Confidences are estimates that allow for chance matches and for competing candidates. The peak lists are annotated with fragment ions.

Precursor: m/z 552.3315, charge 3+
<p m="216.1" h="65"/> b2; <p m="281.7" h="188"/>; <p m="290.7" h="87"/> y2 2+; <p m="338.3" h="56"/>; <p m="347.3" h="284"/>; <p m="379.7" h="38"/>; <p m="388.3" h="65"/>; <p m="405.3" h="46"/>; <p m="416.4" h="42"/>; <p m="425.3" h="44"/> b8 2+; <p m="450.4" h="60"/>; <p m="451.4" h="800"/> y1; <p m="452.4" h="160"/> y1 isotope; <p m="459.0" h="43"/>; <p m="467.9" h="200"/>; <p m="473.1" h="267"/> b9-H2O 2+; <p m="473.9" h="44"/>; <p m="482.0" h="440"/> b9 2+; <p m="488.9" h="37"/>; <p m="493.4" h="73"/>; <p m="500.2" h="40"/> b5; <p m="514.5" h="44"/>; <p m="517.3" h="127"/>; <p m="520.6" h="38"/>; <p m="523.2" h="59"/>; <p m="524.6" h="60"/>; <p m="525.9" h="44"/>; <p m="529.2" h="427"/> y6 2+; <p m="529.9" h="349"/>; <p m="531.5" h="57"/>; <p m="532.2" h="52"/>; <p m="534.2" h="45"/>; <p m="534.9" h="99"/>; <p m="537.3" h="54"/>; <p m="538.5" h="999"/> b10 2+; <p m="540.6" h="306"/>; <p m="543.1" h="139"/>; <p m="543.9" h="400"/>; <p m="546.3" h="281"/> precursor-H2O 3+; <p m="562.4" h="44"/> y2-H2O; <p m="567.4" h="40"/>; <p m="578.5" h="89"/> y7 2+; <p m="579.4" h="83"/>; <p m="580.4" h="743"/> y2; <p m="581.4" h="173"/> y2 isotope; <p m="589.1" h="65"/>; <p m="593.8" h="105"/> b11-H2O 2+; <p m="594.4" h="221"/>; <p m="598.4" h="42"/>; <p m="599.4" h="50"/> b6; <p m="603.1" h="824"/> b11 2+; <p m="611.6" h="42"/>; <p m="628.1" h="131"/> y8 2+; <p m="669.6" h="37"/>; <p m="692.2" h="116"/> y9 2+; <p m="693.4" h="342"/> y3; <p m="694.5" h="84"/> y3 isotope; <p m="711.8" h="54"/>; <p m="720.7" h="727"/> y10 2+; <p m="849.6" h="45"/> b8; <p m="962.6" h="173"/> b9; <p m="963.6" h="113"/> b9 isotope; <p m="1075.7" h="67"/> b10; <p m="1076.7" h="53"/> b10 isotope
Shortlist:
  NTGQVVHLLLEK[TMTpro] (prob. 99%)
PTMs: a TMTpro tag on K12
Chemical formula: C68[13C]7H128N18[15N]2O21
Monoisotopic mass: 1653.9738 Da
Precursor error: -0.7 ppm
Bond coverage: 9 of 11
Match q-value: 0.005
Species: Homo sapiens
Precursor neutral mass: 1653.973 Da

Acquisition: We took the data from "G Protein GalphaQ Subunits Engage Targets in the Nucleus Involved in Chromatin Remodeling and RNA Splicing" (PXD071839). Biological source: Homo sapiens. Experimental condition: strain: HEK293A; material: cells; extract: streptavidin pulldown of biotinylated proteins; multiplexed conditions: Galphaq(Q209L)-TurboID, Galphaq(wild type)-TurboID, TurboID-CaaX control. Proteins were digested with trypsin. Acquired on Orbitrap Fusion with CID. Fragments were measured at unit resolution, so match them within 0.5 m/z.